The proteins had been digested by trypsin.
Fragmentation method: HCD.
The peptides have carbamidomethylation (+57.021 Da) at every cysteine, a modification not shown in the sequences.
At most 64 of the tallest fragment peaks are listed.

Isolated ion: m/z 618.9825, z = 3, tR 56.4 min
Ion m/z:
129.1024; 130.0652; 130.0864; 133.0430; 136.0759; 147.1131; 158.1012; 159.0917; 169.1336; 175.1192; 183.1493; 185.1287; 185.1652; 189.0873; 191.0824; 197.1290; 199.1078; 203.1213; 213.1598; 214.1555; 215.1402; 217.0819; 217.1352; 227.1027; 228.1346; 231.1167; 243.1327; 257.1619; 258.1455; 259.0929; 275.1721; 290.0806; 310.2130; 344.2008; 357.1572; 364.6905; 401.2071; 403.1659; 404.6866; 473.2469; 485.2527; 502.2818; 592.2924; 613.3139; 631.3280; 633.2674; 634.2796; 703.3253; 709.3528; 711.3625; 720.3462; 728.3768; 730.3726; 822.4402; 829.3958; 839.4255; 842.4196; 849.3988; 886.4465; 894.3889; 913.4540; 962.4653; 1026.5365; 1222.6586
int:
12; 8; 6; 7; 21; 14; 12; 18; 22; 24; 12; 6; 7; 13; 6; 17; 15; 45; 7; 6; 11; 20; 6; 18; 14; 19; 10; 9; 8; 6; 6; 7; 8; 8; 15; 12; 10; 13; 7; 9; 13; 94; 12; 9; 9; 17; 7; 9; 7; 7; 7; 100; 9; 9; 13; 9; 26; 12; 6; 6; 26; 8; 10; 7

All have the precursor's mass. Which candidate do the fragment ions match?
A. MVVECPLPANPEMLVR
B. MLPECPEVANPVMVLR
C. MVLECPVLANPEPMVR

Option C.

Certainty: confident, 99%
Labelled peaks: 175.12 is y1, 203.12 is y3++, 502.28 is y4, 631.33 is y5, 728.38 is y6, 364.69 is y6++, 842.42 is y7, 913.45 is y8, 1026.54 is y9, 1222.66 is y11, 231.12 is b2, 344.20 is b3, 473.25 is b4, 633.27 is b5, 829.40 is b7, 257.16 is y2-NH3, 485.25 is y4-NH3, 243.13 is y4-NH3++, 711.36 is y6-NH3, 613.31 is precursor-NH3+++, 169.13 is int PV-CO, 185.13 is int LA, 185.17 is int VL-CO, 197.13 is int PV, 199.11 is int PE-CO, 213.16 is int VL, 227.10 is int PE, 290.08 is int EC, 310.21 is int PVL, 357.16 is int CPV, 403.17 is int LEC, 133.04 is immonium C(cam)